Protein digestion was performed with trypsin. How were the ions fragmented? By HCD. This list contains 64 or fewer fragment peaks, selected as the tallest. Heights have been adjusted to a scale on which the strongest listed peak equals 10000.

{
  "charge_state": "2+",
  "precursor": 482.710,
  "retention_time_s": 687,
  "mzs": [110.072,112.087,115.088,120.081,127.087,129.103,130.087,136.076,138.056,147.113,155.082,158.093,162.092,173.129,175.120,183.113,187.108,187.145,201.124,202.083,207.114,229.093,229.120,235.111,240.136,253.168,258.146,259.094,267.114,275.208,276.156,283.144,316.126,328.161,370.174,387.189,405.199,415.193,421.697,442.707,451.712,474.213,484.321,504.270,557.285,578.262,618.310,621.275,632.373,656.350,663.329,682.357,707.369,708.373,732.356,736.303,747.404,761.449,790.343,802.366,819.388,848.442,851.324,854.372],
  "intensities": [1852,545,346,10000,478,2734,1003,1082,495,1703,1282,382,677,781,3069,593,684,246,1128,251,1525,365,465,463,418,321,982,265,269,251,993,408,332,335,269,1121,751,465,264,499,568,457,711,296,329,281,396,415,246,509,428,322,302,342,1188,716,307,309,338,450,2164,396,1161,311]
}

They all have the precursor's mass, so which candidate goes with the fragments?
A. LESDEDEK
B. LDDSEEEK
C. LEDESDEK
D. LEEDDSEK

Answer: B, LDDSEEEK.

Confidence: almost certain
Ion assignments:
147.11: y1 +K
276.16: y2 +E
405.20: y3 +E
621.28: y5 +SE
736.30: y6 +D
851.32: y7 +D
229.12: b2 +LD
129.10: y1-H2O
130.09: y1-NH3
258.15: y2-H2O
387.19: y3-H2O
201.12: a2